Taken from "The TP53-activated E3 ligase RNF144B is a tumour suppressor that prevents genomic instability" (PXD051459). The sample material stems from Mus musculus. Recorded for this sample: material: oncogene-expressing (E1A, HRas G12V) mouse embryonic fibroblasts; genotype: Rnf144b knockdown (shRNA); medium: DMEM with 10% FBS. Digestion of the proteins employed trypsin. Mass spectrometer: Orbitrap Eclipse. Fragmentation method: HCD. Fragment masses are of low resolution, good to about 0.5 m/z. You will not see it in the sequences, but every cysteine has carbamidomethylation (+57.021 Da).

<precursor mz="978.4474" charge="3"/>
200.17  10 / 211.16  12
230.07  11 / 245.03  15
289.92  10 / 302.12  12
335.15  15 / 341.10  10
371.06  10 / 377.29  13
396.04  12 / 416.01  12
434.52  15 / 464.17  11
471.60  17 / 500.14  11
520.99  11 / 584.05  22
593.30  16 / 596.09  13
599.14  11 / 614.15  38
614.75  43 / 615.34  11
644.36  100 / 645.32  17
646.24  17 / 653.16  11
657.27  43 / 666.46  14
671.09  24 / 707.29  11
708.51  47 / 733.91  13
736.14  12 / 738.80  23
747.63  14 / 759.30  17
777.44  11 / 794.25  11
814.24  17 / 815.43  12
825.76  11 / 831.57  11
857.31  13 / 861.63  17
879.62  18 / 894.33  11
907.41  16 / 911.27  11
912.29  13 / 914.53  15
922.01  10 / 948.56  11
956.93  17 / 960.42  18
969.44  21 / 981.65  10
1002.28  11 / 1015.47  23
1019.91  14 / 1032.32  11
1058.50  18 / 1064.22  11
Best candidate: EEHVTAFEDEGSYVIPDQQDPLVCR
Assignment confidence: high
Monoisotopic mass: 2932.3185 Da
Error: +0.6 ppm
Matched intensity: 29%
Protein match: FRY like transcription coactivator (Fryl, F8VQ05)
Residues: 2571-2595
Neutral mass: 2932.320 Da
Residues whose order the peaks leave open: E1-H3, V4-F7, E8-D9, E10-S12, Y13-I15, P16-D17, P21-V23, C24-R25
Fragment ions: 335.15 -> y2, 396.04 -> b3, 614.75 -> y10²⁺, 644.36 -> y5, 645.32 -> y5+i, 657.27 -> b12-H2O²⁺, 666.46 -> b12²⁺, 759.30 -> y6, 814.24 -> b7, 1015.47 -> y8, 1058.50 -> b9